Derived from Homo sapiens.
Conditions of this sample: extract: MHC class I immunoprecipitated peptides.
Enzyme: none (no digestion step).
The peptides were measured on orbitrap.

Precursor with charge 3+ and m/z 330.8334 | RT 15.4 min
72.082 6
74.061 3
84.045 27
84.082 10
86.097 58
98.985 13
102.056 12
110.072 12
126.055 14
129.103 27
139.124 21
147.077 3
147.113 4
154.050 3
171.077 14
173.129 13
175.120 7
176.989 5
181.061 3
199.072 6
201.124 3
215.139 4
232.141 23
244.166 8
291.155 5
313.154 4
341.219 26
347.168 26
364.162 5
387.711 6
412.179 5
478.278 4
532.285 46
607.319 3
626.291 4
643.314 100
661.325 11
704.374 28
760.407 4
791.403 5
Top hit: ESIEGKDGR
Match confidence: almost certain, 99%
Also possible: none close
PTMs: none
Chemical formula: C39H67N13O17
Precursor error: +0.6 ppm
From protein: Lysine-specific demethylase 3B (KDM3B, Q7LBC6)
Species: Homo sapiens
Observed mass: 989.478 Da
Residues whose order the peaks leave open: E1-S2, G5-K6
Annotated peaks:
m/z 84.045: imm. E-18
m/z 84.082: imm. K-17
m/z 86.097: imm. L/I
m/z 102.056: a1
m/z 173.129: internal-SI-28
m/z 175.120: y1
m/z 199.072: b2-18
m/z 201.124: internal-SI
m/z 232.141: y2
m/z 347.168: y3
m/z 387.711: y7(2+)
m/z 532.285: y5
m/z 643.314: y6-18
m/z 661.325: y6